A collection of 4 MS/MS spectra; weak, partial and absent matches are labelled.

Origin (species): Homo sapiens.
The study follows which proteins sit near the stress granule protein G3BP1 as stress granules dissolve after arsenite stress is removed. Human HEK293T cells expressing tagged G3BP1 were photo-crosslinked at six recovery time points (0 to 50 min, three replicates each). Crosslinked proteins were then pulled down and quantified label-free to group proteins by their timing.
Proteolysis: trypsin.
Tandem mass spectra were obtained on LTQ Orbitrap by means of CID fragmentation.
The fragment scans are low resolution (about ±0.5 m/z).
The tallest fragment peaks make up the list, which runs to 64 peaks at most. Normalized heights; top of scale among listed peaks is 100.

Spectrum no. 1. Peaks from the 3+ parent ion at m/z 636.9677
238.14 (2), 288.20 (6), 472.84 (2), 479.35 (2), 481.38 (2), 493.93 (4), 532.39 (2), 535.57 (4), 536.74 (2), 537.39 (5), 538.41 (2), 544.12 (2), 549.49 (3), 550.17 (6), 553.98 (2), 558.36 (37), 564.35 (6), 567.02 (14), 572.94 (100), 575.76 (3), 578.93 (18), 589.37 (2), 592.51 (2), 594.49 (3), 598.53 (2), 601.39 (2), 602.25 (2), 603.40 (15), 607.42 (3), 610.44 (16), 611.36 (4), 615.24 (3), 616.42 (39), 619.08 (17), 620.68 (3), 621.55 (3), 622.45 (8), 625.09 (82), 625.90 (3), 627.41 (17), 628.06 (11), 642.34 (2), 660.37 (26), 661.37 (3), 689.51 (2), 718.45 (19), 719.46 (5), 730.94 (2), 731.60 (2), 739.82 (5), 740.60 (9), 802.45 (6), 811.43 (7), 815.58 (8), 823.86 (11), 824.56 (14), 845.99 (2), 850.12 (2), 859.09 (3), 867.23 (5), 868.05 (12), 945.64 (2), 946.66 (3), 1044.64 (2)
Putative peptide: SSSPAPADIAQTVQEDLR and an aluminium ion in place of three protons (+23.958 Da), position not fixed by the fragments
How sure: 40%
Runners-up: -
Ion assignments: 625.09 b13^2; 616.42 b13-H2O^2; 660.37 y5; 824.56 y15^2; 567.02 b12-H2O^2; 868.05 y16^2 or b17^2; 740.60 y13^2; 811.43 b16^2; 288.20 y2; 575.76 b12^2; 661.37 y5 13C; 532.39 y4; 689.51 b14^2

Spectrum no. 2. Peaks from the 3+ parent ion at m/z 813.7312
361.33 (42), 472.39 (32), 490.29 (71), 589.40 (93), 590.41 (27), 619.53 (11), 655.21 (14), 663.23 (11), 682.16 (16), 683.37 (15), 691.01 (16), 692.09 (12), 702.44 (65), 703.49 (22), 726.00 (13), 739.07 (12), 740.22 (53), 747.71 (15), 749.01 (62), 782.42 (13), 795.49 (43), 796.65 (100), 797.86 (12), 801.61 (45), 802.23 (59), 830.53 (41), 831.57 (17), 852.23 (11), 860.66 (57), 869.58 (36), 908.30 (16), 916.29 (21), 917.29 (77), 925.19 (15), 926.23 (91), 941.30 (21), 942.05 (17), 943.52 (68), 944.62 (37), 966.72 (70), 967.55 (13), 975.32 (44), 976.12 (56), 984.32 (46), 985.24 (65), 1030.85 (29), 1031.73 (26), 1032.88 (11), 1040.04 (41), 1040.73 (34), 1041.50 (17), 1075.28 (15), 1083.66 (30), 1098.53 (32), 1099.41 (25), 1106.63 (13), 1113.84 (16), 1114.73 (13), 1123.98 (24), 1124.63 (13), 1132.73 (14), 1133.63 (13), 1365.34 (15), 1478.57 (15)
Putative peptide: ELDLSNNC[Carbamidomethyl]LGDAGILQLVESVR with an aluminium ion in place of three protons (+23.958 Da) (unlocalised)
How sure: 90%
Runners-up: -
From protein: Ribonuclease inhibitor (RNH1, P13489)
Ion assignments: 796.65 b15-H2O^2; 589.40 y5; 926.23 b17^2; 490.29 y4; 966.72 b18-H2O^2; 943.52 y8; 702.44 y6; 985.24 y18^2; 749.01 b14^2; 860.66 b16-H2O^2; 975.32 b18^2; 361.33 y3; 1040.04 b19^2; 830.53 y7; 944.62 y8 13C; 869.58 b16^2; 472.39 y8^2; 1083.66 b20^2; 590.41 y5 13C; 703.49 y6 13C; 941.30 y17^2; 831.57 y7 13C; 691.01 y13^2; 1113.84 y10; 747.71 y14^2; 1114.73 y10 13C

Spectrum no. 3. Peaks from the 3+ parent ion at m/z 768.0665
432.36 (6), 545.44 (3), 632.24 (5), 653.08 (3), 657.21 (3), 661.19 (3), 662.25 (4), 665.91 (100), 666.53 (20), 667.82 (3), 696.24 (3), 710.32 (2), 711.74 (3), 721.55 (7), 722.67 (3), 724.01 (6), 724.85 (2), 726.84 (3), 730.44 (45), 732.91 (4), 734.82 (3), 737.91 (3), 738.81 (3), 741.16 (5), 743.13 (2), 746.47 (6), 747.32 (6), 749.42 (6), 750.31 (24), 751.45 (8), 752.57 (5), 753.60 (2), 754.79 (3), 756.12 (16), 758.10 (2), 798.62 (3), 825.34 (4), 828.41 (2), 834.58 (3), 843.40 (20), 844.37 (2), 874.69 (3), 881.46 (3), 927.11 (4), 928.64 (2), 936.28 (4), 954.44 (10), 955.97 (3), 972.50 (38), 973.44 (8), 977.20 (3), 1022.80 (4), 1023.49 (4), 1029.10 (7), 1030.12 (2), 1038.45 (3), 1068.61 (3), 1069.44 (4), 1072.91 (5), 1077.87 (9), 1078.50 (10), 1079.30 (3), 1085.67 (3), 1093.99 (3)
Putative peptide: LLC[Carbamidomethyl]ETLLEPGC[Propionamide]QLESLWVK
How sure: 70%
Runners-up: -
Ion assignments: 665.91 y11^2; 730.44 b6 or y12^2; 972.50 b8; 843.40 b7 or y14^2; 954.44 b8-H2O; 1078.50 b18^2; 973.44 b8 13C; 432.36 y3; 545.44 y4

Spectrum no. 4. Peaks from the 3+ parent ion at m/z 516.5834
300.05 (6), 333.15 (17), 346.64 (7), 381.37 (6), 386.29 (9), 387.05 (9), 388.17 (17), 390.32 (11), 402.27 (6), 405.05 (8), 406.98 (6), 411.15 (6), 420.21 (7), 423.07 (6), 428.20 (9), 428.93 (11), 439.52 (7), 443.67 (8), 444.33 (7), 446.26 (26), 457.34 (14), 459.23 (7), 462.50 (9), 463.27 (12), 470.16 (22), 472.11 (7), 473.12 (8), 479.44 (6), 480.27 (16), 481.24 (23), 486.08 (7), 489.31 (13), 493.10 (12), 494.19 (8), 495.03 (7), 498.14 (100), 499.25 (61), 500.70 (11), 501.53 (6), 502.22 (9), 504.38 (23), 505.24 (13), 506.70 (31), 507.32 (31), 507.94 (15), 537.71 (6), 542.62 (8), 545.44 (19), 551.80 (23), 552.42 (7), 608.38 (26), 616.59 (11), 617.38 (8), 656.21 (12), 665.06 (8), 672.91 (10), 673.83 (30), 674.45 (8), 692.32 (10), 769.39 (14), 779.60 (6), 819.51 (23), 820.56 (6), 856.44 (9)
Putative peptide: SNLMDAISFVLGEK with an aluminium ion in place of three protons (+23.958 Da); the site is not settled
How sure: 90%
Runners-up: -
From protein: Structural maintenance of chromosomes protein 1A (SMC1A, Q14683)
Ion assignments: 673.83 y12^2; 608.38 b11^2 or y11-H2O^2; 446.26 y4 or b4; 551.80 y10^2 or b10^2; 545.44 y5; 333.15 y3; 769.39 b7; 656.21 b6; 428.93 b8^2; 390.32 y7^2; 692.32 y6 or b13-H2O^2; 502.22 b9^2; 856.44 b8; 428.20 b4-H2O or y4-H2O; 779.60 y7